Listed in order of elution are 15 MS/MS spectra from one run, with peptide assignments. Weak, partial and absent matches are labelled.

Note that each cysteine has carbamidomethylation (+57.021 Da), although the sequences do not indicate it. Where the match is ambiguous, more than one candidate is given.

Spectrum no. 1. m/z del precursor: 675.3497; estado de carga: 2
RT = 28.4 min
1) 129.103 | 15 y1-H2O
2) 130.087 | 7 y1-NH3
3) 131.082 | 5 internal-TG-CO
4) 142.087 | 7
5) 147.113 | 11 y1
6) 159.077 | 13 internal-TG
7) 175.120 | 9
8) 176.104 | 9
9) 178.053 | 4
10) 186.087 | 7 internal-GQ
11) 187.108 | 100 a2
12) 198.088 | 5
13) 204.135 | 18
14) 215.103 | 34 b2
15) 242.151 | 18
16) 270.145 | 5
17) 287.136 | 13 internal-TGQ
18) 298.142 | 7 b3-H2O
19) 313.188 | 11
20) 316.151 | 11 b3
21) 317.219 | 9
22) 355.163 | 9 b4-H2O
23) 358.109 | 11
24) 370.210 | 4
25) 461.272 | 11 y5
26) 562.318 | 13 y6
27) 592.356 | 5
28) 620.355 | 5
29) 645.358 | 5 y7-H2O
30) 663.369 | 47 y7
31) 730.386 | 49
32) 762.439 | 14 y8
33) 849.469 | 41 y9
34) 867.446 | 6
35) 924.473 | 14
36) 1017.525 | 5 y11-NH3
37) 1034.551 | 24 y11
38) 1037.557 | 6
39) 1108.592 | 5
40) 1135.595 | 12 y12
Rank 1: DVTGQSVTTGGTVK (confidence 0.99)
Formula: C55H96N16O23
Error: +1.1 ppm
Share of listed intensity explained: 67%
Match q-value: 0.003
Precursor neutral mass: 1348.685 Da
Stretches of unproven order: D1-V2, G4-Q5, G10-V13

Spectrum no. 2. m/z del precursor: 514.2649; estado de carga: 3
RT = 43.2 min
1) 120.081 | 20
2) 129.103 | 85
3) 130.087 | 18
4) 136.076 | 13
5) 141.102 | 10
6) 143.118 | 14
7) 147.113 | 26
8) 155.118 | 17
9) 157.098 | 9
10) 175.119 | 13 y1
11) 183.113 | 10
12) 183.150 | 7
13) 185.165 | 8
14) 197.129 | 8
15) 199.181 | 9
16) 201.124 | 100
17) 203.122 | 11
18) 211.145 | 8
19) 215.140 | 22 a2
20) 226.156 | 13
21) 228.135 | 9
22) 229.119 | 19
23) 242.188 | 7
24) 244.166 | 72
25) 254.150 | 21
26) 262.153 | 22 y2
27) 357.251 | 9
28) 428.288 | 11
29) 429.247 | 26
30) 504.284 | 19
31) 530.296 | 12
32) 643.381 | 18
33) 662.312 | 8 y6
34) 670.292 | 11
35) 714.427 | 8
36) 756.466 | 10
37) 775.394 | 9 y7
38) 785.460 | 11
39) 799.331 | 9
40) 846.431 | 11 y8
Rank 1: IETAAAHALGVEDSR with an M+1 precursor (confidence 0.80)
Precursor neutral mass: 1539.773 Da (M+1 peak)

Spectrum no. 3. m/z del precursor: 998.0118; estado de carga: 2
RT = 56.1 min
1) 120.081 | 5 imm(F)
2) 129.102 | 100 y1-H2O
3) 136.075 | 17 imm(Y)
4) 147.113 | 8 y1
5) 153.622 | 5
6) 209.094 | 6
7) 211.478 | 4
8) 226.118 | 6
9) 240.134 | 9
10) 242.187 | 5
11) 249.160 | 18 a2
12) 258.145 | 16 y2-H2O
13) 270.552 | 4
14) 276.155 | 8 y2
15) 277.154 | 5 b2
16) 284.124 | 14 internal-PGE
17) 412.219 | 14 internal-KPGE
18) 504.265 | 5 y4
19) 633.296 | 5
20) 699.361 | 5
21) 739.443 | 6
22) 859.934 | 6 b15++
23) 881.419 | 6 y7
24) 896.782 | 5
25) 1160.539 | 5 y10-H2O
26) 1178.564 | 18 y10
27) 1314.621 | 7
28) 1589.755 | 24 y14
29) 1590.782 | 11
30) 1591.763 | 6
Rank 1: YLKPGEKPEATFELDEK with an M+1 precursor (confidence 0.90)
Formula: C91H140N20O30
Share of listed intensity explained: 76%
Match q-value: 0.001
Precursor neutral mass: 1994.009 Da (M+1 peak)
Stretches of unproven order: Y1-L2, P4-K7, P8-A10, T11-E13, L14-D15

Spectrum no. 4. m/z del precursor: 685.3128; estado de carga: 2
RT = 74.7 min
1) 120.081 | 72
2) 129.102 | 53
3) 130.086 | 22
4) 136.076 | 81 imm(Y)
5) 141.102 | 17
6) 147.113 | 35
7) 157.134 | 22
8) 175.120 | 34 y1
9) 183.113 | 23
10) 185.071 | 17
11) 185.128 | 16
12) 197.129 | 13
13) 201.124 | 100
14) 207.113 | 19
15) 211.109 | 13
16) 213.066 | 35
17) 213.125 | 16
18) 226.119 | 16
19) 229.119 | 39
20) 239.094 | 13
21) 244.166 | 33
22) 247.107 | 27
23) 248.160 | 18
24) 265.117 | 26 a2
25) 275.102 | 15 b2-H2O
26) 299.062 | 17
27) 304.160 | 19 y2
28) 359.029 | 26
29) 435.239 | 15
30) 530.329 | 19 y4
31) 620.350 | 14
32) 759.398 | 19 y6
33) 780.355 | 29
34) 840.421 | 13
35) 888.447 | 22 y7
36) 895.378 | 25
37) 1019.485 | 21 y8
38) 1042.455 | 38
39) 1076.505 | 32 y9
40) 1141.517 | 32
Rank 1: EYGMENDLLER with an M+1 precursor (confidence 0.99)
Formula: C57H89N15O22S
Share of listed intensity explained: 26%
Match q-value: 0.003
Precursor neutral mass: 1368.611 Da (M+1 peak)
Stretches of unproven order: E1-Y2, N6-D7

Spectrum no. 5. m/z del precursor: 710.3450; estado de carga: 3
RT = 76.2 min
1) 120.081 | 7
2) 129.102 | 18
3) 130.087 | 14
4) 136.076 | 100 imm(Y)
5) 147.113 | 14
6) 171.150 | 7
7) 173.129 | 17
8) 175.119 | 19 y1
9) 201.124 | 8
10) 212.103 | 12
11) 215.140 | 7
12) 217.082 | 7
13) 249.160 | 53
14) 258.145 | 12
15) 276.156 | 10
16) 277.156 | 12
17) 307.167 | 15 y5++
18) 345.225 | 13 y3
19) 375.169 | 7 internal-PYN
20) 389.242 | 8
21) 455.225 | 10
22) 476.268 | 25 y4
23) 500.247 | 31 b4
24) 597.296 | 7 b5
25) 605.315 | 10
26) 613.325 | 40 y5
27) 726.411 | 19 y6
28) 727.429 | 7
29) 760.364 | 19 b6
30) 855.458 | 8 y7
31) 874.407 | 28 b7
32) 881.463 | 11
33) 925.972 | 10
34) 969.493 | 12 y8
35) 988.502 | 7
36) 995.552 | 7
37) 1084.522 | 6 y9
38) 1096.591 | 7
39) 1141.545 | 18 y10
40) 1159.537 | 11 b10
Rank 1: DRVEPYNLGDNEIHMAVR with an M+1 precursor (confidence 0.99)
Formula: C90H142N28O30S
Share of listed intensity explained: 58%
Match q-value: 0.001
Precursor neutral mass: 2128.013 Da (M+1 peak)
Stretches of unproven order: D1-E4, A16-V17

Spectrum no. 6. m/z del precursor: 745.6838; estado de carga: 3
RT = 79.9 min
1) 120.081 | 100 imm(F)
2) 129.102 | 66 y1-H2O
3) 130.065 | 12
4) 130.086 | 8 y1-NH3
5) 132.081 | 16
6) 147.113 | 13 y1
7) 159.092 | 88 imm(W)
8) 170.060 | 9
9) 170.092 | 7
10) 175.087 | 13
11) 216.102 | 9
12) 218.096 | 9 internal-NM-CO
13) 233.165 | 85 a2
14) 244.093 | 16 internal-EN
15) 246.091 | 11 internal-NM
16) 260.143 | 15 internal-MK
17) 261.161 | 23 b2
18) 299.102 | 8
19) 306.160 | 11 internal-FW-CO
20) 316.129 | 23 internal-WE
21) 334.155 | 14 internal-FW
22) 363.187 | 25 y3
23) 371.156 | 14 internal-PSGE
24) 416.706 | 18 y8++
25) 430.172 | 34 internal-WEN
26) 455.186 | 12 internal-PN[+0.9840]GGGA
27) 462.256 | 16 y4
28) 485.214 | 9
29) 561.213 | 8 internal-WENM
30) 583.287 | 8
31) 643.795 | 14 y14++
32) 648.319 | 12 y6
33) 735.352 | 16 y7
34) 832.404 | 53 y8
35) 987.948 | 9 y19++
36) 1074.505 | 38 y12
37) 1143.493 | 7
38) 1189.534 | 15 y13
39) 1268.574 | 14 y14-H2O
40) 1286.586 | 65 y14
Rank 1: IFWENMKPN[+0.9840]GGGAPSGEVSEK (confidence 0.99)
Formula: C98H147N25O33S
Error: -0.8 ppm
Share of listed intensity explained: 90%
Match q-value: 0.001
Precursor neutral mass: 2234.030 Da
Stretches of unproven order: I1-F2, W3-K7, G10-A13, G16-E17, S19-E20

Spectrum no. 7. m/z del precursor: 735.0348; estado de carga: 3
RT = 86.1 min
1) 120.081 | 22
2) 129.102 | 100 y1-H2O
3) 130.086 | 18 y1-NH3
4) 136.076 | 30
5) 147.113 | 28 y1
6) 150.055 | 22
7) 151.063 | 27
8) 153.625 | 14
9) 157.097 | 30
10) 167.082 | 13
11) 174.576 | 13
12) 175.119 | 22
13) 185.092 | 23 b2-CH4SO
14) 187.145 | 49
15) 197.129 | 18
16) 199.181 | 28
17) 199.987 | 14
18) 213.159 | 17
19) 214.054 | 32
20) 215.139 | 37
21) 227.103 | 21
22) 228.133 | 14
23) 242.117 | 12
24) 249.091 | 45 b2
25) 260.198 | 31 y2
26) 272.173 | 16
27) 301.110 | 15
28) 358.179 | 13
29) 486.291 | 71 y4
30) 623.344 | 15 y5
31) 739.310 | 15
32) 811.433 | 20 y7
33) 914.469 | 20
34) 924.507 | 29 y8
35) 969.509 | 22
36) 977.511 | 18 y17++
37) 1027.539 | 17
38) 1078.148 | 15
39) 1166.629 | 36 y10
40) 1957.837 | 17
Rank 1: TM[+15.9949]QSEDSLKELLTSHPEIK with an M+1 precursor (confidence 0.90)
Formula: C93H156N24O35S
Share of listed intensity explained: 43%
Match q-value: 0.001
Precursor neutral mass: 2202.083 Da (M+1 peak)
Stretches of unproven order: T1-M2, Q3-K9, E10-L11, T13-S14, P16-E17

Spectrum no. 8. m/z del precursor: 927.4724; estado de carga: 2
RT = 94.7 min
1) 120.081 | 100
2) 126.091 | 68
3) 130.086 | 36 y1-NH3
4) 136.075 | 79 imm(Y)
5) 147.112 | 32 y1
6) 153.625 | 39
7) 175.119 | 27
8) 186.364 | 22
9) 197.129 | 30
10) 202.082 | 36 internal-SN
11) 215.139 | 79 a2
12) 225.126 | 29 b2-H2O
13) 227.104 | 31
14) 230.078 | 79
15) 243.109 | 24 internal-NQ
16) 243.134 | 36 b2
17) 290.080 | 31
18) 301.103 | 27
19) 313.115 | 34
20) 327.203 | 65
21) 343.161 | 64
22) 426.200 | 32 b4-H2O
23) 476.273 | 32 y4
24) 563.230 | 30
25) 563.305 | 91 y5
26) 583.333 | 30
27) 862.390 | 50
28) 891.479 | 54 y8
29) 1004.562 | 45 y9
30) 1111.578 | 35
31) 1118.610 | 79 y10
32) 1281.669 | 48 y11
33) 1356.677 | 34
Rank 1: ELSNQYNINTISDLTK with an M+1 precursor (confidence 0.99)
Formula: C79H129N21O30
Share of listed intensity explained: 48%
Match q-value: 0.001
Precursor neutral mass: 1852.930 Da (M+1 peak)
Stretches of unproven order: E1-L2, S3-Q5, N9-I11, D13-T15

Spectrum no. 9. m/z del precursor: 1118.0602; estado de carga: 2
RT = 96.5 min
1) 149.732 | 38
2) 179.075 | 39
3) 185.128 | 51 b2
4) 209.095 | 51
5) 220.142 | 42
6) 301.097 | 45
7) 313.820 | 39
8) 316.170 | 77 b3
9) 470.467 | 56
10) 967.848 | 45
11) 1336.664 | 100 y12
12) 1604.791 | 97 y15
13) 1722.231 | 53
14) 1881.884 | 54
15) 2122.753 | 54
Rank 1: ALMISNPGNPTGTVYTAEELR with an M+1 precursor (confidence 0.60)
Precursor neutral mass: 2234.106 Da (M+1 peak)

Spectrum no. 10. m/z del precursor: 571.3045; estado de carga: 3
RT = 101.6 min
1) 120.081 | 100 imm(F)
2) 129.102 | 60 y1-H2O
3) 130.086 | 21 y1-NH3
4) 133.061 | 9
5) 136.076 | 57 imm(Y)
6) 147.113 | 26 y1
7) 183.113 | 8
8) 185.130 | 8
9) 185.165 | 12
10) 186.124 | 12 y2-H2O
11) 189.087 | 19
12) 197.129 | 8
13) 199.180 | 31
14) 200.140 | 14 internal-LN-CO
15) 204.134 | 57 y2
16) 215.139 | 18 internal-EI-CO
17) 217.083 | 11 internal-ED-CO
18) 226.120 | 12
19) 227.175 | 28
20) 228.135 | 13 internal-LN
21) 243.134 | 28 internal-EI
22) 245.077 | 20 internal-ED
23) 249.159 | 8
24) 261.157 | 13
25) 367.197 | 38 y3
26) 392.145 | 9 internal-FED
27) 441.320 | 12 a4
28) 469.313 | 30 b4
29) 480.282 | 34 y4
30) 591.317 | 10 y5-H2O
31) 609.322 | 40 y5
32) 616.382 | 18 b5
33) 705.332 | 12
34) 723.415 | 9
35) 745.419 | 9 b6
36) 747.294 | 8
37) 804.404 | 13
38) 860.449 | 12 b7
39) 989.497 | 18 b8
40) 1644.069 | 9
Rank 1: KLNIFEDEIELYGK with an M+1 precursor (confidence 0.99)
Formula: C79H123N17O25
Share of listed intensity explained: 76%
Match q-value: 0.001
Precursor neutral mass: 1710.892 Da (M+1 peak)
Stretches of unproven order: K1-I4

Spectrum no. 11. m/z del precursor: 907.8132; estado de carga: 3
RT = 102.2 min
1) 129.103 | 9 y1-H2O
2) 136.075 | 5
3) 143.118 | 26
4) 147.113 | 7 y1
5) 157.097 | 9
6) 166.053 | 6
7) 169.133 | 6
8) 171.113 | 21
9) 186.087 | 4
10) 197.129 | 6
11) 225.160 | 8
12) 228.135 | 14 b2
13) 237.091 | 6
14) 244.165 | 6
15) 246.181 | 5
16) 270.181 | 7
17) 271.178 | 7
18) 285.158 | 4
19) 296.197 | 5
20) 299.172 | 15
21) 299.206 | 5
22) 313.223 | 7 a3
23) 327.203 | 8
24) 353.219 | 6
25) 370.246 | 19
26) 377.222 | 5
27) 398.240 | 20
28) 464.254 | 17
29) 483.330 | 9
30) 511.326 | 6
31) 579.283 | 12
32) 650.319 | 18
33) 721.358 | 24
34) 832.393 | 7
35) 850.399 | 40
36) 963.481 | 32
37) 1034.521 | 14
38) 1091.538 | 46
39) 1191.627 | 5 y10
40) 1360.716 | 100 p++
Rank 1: LNLNESEFNLLKNNKDAFPVICK with an M+1 precursor (confidence 0.50); or GLVNAAGFDYEAWLLGQRVGAVGMVK (confidence 0.10)
Precursor neutral mass: 2720.418 Da (M+1 peak)

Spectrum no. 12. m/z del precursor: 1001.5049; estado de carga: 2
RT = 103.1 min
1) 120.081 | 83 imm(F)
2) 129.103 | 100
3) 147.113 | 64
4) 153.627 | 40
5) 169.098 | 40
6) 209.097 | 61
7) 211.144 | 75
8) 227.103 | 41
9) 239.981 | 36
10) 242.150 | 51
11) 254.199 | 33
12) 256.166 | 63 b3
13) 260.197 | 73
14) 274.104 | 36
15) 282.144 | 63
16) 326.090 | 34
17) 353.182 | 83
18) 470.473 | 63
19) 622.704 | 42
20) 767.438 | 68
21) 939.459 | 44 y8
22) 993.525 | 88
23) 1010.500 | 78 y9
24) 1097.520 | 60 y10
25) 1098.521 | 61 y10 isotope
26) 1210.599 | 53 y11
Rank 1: AALATESFLSAASFQETTR with an M+1 precursor (confidence 0.90)
Formula: C87H137N23O31
Share of listed intensity explained: 29%
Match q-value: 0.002
Precursor neutral mass: 2000.995 Da (M+1 peak)
Stretches of unproven order: A1-L3, A4-F8, A12-R19

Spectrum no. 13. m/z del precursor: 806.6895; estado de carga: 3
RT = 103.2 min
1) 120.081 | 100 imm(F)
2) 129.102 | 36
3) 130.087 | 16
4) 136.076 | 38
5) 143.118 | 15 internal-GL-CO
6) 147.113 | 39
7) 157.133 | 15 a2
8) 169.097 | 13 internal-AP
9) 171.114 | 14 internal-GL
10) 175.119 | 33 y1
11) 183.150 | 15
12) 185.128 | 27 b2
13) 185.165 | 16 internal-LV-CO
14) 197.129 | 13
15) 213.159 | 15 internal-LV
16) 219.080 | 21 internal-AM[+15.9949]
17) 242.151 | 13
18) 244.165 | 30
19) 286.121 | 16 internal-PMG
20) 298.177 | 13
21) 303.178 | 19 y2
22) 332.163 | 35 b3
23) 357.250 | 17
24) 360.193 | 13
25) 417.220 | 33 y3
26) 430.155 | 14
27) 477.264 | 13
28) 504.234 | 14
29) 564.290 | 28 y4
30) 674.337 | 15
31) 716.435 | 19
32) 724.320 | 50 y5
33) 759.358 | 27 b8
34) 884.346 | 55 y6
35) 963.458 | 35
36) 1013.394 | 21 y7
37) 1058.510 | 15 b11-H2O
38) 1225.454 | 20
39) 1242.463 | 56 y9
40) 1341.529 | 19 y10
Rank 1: IAM[+15.9949]APMGAFGLVDNECCFNQR with an M+1 precursor (confidence 0.95); or IAMAPM[+15.9949]GAFGLVDNECCFNQR with an M+1 precursor (confidence 0.05)
Formula: C101H157N29O32S4
Share of listed intensity explained: 63%
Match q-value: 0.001
Precursor neutral mass: 2417.047 Da (M+1 peak)
Stretches of unproven order: I1-A2, A4-A8, F9-L11, D13-N14

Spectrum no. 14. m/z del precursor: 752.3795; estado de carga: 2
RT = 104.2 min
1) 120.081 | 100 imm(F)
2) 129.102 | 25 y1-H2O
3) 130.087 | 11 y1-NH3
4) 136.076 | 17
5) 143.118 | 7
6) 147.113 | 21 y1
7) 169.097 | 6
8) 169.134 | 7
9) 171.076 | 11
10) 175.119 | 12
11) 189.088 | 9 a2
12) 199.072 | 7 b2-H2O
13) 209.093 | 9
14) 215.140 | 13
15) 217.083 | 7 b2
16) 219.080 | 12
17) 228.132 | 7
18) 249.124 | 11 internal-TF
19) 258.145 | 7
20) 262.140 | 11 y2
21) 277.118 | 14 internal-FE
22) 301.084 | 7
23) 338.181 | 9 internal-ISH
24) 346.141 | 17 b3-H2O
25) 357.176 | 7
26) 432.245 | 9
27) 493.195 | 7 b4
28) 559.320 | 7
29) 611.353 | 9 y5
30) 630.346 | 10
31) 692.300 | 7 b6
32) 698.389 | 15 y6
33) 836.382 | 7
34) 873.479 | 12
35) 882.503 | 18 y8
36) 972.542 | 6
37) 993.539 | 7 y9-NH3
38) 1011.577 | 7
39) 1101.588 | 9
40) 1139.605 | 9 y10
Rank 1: DTFEQAISHLVDK with an M+1 precursor (confidence 0.99)
Formula: C66H103N17O23
Share of listed intensity explained: 62%
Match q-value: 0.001
Precursor neutral mass: 1502.744 Da (M+1 peak)
Stretches of unproven order: D1-T2, H9-V11

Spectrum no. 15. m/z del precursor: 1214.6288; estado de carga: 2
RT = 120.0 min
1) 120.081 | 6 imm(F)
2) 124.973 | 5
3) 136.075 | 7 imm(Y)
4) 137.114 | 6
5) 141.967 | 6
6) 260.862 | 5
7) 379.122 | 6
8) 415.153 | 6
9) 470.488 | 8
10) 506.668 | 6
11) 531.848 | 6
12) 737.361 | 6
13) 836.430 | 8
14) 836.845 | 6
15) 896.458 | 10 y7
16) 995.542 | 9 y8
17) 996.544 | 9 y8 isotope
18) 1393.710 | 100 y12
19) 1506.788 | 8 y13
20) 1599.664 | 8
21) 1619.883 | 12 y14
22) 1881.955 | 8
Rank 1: VANNDFFLIPTAEVPVTNFYR with an M+1 precursor (confidence 0.85)
Formula: C114H167N27O32
Share of listed intensity explained: 65%
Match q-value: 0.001
Precursor neutral mass: 2427.243 Da (M+1 peak)
Stretches of unproven order: V1-F7, P10-E13, P15-R21

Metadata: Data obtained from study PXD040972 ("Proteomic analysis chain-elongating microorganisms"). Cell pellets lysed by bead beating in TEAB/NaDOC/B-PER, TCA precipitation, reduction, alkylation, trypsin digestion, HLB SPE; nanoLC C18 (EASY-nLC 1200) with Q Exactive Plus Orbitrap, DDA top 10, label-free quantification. Experimental condition: organism: Clostridium kluyveri-dominated enrichment culture; material: cell pellet; medium: mineral medium. Digestion: trypsin. Fragmentation was done with HCD.